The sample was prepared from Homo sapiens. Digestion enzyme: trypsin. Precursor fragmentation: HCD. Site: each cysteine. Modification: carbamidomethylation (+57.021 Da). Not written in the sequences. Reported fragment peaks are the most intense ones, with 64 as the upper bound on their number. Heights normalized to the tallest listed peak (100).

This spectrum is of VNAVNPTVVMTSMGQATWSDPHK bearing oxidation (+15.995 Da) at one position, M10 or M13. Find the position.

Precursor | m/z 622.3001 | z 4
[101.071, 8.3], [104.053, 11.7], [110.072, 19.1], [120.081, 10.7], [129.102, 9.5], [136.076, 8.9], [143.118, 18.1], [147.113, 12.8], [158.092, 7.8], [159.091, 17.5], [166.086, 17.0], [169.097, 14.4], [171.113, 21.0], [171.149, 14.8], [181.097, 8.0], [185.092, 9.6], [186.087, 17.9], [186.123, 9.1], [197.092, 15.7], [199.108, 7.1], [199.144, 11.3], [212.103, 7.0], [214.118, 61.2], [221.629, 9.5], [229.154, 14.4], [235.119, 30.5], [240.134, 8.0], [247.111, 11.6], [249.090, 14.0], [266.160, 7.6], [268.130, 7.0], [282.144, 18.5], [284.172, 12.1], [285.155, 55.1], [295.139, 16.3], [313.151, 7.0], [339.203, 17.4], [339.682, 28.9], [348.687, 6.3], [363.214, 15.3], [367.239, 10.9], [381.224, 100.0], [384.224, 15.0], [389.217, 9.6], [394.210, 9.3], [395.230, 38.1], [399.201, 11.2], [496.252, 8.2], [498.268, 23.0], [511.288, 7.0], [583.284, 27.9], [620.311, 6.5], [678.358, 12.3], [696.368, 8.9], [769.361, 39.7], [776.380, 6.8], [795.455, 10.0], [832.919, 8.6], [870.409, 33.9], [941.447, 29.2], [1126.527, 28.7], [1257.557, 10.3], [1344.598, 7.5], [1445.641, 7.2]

The peptide is VNAVNPTVVM(ox)TSMGQATWSDPHK, with the modification on M10. Ion evidence (y11 at 1257.557, y12 at 1344.598 and y13 at 1445.641) fits M10, not M13.

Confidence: 0.98
Peak labels: 147.113 y1, 284.172 y2, 381.224 y3, 496.252 y4, 166.086 y4^3, 583.284 y5, 769.361 y6, 870.409 y7, 941.447 y8, 1126.527 y10, 1257.557 y11, 1344.598 y12, 1445.641 y13, 214.118 b2, 285.155 b3, 384.224 b4, 498.268 b5, 696.368 b7, 129.102 y1-H2O, 266.160 y2-H2O, 363.214 y3-H2O, 197.092 b2-NH3, 268.130 b3-NH3, 678.358 b7-H2O, 186.123 a2, 143.118 internal-AV-CO, 158.092 internal-NA-CO, 171.113 internal-AV, 171.149 internal-VV-CO, 181.097 internal-PT-H2O, 186.087 internal-NA, 199.108 internal-PT, 199.144 internal-VV, 212.103 internal-NP, 235.119 internal-PH, 247.111 internal-VM(ox), 249.090 internal-M(ox)T, 295.139 internal-NPT-H2O, 313.151 internal-NPT, 399.201 internal-NAVN, 101.071 Q immonium, 104.053 M immonium, 110.072 H immonium, 159.091 W immonium